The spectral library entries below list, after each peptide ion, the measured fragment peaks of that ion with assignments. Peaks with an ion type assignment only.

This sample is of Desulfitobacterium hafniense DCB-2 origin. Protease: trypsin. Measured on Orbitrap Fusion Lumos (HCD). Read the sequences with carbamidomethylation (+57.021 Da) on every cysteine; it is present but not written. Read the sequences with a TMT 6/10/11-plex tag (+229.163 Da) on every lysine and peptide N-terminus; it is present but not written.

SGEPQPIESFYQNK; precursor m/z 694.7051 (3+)
101.071|1 <imm Q>
120.081|13 <imm F>
136.076|15 <imm Y>
183.150|32 <internal-PI-CO>
211.145|11 <internal-PI>
226.120|11 <internal-PQ>
230.171|27 <tag ion>
243.135|1 <internal-IE>
292.131|2 <internal-YQ>
317.204|4 <b1>
340.189|10 <internal-PIE>
374.226|6 <b2>
376.278|15 <y1>
427.221|3 <internal-PIES>
473.295|4 <y2-NH3>
475.274|13 <a3>
485.259|4 <b3-H2O>
490.322|31 <y2>
503.270|69 <b3>
600.323|12 <b4>
600.370|2 <y3-H2O>
601.355|11 <y3-NH3>
618.381|22 <y3>
700.387|26 <a5>
710.371|4 <b5-H2O>
728.382|100 <b5>
764.419|3 <y4-NH3>
781.445|23 <y4>
825.436|2 <b6>
910.525|4 <a7>
928.514|6 <y5>
938.520|5 <b7>
998.524|1 <y6-NH3>
1015.546|9 <y6>
1067.563|4 <b8>
1126.584|3 <y7-H2O>
1136.584|5 <b9-H2O>
1144.589|8 <y7>
1154.594|3 <b9>
1354.726|1 <y9>
Conf.: 99%

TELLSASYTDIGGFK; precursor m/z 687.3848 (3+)
120.081|5 <imm F>
136.076|55 <imm Y>
159.077|2 <internal-SA>
171.113|2 <internal-IG>
189.087|2 <internal-TD-CO>
201.124|8 <internal-LS>
217.082|5 <internal-TD>
223.108|15 <internal-SY-CO>
230.171|32 <tag ion>
237.124|2 <internal-YT-CO>
247.108|5 <internal-YT-H2O>
251.103|6 <internal-SY>
265.119|4 <internal-YT>
331.219|5 <b1>
362.136|4 <internal-YTD-H2O>
376.277|41 <y1>
380.146|3 <internal-YTD>
432.267|3 <a2>
460.262|29 <b2>
467.180|2 <internal-SYTD>
523.346|20 <y2>
545.352|5 <a3>
573.347|47 <b3>
580.368|37 <y3>
637.389|100 <y4>
745.469|4 <a5>
750.474|15 <y5>
755.452|25 <b5-H2O>
773.463|39 <b5>
816.506|5 <a6>
826.490|15 <b6-H2O>
844.501|29 <b6>
865.501|13 <y6>
903.537|5 <a7>
913.522|41 <b7-H2O>
931.533|35 <b7>
966.549|9 <y7>
1066.602|2 <a8>
1076.584|4 <b8-H2O>
1094.595|2 <b8>
1310.671|16 <b10>
Conf.: 99%